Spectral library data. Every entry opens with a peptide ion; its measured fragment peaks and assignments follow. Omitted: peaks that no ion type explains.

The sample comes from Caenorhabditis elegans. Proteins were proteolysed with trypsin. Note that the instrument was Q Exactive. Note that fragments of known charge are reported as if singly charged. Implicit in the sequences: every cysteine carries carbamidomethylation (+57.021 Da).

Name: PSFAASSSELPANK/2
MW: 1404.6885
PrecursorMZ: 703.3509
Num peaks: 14
157.098 16 a2
167.081 14 b2-H2O
185.091 18 b2
314.149 16 b3-H2O
332.159 14 b3
403.198 20 b4
429.245 100 y4
474.236 9 b5
845.437 11 y8
932.467 19 y9
1003.501 12 y10
1074.534 17 y11
1221.590 22 y12
1308.651 11 y13
Est. probability: 99%